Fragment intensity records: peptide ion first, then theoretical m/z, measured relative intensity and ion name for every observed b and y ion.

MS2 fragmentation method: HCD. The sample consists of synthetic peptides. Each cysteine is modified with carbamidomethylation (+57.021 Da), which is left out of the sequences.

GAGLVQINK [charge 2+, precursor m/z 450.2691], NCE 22
129.066: 22 = b2;
147.113: 7 = y1;
186.087: 19 = b3;
261.156: 20 = y2;
299.171: 39 = b4;
301.187: 3 = y5^2;
357.729: 4 = y6^2;
374.240: 11 = y3;
386.240: 20 = y7^2;
398.240: 20 = b5;
421.758: 7 = y8^2;
502.298: 44 = y4;
526.298: 7 = b6;
601.367: 100 = y5;
639.382: 7 = b7;
714.451: 7 = y6;
771.472: 59 = y7

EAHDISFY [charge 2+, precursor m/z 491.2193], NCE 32
182.081: 100 = y1;
329.150: 15 = y2;
338.146: 11 = b3;
453.173: 31 = b4;
566.257: 21 = b5;
653.289: 31 = b6;
800.357: 4 = b7

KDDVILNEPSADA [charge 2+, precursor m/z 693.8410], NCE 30
205.082: 44 = y2;
244.129: 19 = b2;
276.119: 6 = y3;
359.156: 12 = b3;
363.151: 4 = y4;
458.225: 20 = b4;
460.204: 100 = y5;
464.243: 5 = b8^2;
571.309: 60 = b5;
589.246: 10 = y6;
684.393: 41 = b6;
703.289: 6 = y7;
798.436: 13 = b7;
816.373: 9 = y8;
927.478: 58 = b8;
929.457: 11 = y9;
1111.563: 11 = b10;
1182.600: 14 = b11

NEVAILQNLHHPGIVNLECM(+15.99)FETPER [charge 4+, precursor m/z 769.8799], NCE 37
175.119: 41 = y1;
201.111: 2 = y3^2;
244.093: 100 = b2;
304.162: 5 = y2;
343.161: 72 = b3;
401.214: 56 = y3;
414.198: 50 = b4;
463.208: 2 = y7^2;
502.262: 89 = y4;
527.282: 15 = b5;
543.223: 6 = y8^2;
631.305: 70 = y5;
640.366: 5 = b6;
712.376: 6 = b13^2;
768.918: 10 = b14^2;
778.373: 79 = y6;
818.452: 9 = b15^2;
875.473: 31 = b16^2;
904.421: 3 = y15^2;
925.408: 12 = y7;
932.015: 8 = b17^2;
995.552: 3 = b9;
996.537: 11 = b18^2;
1076.552: 2 = b19^2;
1085.439: 14 = y8;
1214.482: 4 = y9;
1269.670: 7 = b11

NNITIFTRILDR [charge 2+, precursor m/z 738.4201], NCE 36
175.119: 100 = y1;
229.093: 92 = b2;
290.146: 4 = y2;
342.177: 28 = b3;
403.230: 8 = y3;
443.225: 12 = b4;
516.314: 8 = y4;
517.311: 4 = y8^2;
567.835: 8 = y9^2;
624.377: 8 = y10^2;
681.399: 8 = y11^2;
960.526: 20 = b8;
1073.610: 8 = b9;
1301.721: 48 = b11

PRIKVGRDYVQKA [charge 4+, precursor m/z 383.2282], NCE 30
218.150: 34 = y2;
248.174: 39 = b4^2;
254.161: 100 = b2;
269.849: 2 = b7^3;
297.708: 27 = b5^2;
308.191: 34 = b8^3;
346.208: 7 = y3;
362.545: 27 = b9^3;
367.245: 16 = b3;
395.568: 23 = b10^3;
404.269: 5 = b7^2;
438.254: 20 = b11^3;
445.277: 7 = y4;
461.783: 64 = b8^2;
468.749: 43 = y8^2;
495.340: 50 = b4;
518.283: 36 = y9^2;
543.314: 89 = b9^2;
592.849: 80 = b10^2;
608.340: 11 = y5;
656.878: 27 = b11^2

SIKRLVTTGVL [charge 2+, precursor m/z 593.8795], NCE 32
132.102: 29 = y1;
201.123: 17 = b2;
231.170: 20 = y2;
288.192: 3 = y3;
349.240: 1 = b6^2;
389.239: 3 = y4;
399.763: 4 = b7^2;
429.774: 3 = y8^2;
450.287: 7 = b8^2;
478.798: 57 = b9^2;
485.319: 7 = b4;
490.287: 3 = y5;
493.821: 7 = y9^2;
528.332: 51 = b10^2;
598.404: 12 = b5;
697.472: 36 = b6;
798.520: 12 = b7;
858.541: 7 = y8;
899.567: 9 = b8;
956.589: 100 = b9;
986.636: 17 = y9;
1055.657: 36 = b10